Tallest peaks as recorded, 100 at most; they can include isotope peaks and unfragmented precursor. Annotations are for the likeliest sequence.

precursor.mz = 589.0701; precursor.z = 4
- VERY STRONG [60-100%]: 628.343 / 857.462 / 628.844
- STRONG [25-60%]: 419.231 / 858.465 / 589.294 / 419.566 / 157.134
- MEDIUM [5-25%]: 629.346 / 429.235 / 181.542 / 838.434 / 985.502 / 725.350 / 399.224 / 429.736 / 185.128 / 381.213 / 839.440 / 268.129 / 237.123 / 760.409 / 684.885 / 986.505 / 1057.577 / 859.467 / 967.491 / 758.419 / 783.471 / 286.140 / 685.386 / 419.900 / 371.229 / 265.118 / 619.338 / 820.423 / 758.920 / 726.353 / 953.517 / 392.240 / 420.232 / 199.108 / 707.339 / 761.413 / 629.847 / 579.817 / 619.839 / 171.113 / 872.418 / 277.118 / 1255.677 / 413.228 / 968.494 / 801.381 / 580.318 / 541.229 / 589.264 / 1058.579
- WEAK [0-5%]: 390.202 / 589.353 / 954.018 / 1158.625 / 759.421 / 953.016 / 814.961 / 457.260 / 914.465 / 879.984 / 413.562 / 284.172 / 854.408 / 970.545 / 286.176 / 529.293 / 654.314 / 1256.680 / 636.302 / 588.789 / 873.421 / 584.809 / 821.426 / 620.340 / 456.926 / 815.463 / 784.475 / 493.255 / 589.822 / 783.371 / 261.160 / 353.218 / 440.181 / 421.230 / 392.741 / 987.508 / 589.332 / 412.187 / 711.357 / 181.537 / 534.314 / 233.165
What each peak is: 284.172 y(2) +HK, 534.314 y(4) +LH, 760.409 y(6) +PE, 857.462 y(7) +P, 429.235 y(7)(2+), 970.545 y(8) +L, 1057.577 y(9) +S, 529.293 y(9)(2+), 1158.625 y(10) +T, 579.817 y(10)(2+), 1255.677 y(11) +P, 628.343 y(11)(2+), 419.231 y(11)(3+), 684.885 y(12)(2+) +L, 456.926 y(12)(3+), 758.419 y(13)(2+) +F, 814.961 y(14)(2+) +I, 953.016 y(16)(2+) +FE, 185.128 b(2) +AI, 286.176 b(3) +T, 725.350 b(6) +YFE, 838.434 b(7) +I, 985.502 b(8) +F, 953.517 y(8)-NH3, 619.338 y(11)-H2O(2+), 707.339 b(6)-H2O, 820.423 b(7)-H2O, 967.491 b(8)-H2O, 157.134 a(2), 584.809 parent-NH3(4+), 171.113 internal PT-CO, 199.108 internal PT, 233.165 internal IF-CO, 237.123 internal TY-CO, 261.160 internal IF, 265.118 internal TY, 268.129 internal PTS-H2O, 277.118 internal FE, 286.140 internal PTS, 390.202 internal FEI, 399.224 internal LPTS, 412.187 internal TYF, 440.181 internal YFE, 541.229 internal TYFE, 711.357 internal PPELHH, 419.566 y(11)(3+)+i, 419.900 y(11)(3+)+2i, 420.232 y(11)(3+)+3i, 429.736 y(7)(2+)+i, 457.260 y(12)(3+)+i, 580.318 y(10)(2+)+i, 619.839 y(11)-H2O(2+)+i, 620.340 y(11)-H2O(2+)+2i, 628.844 y(11)(2+)+i, 629.346 y(11)(2+)+2i, 629.847 y(11)(2+)+3i, 685.386 y(12)(2+)+i, 726.353 b(6)+i, 758.920 y(13)(2+)+i, 759.421 y(13)(2+)+2i, 761.413 y(6)+i, 815.463 y(14)(2+)+i, 821.426 b(7)-H2O+i, 839.440 b(7)+i, 858.465 y(7)+i, 859.467 y(7)+2i, 968.494 b(8)-H2O+i, 986.505 b(8)+i, 987.508 b(8)+2i, 1058.579 y(9)+i, 1256.680 y(11)+i
Putative IDs:
1) AITYFEIFLPTSLPPELHHK (confidence 0.99)
Chemical formula: C114H169N25O29
Bonds covered: 14 of 19
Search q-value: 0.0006
Order not shown by the fragments: A1-I2, F5-E6, P15-E16, L17-H18, H19-K20

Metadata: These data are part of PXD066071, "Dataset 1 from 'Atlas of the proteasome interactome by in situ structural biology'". Species of origin: Homo sapiens. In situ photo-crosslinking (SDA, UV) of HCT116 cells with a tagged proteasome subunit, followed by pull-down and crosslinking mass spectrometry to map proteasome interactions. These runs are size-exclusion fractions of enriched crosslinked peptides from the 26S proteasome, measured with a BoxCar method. Recorded for this sample: treatment: in situ SDA crosslinking with UV; fraction: SEC fraction 5. Proteolysis was carried out with trypsin. Note that the instrument was Orbitrap Eclipse.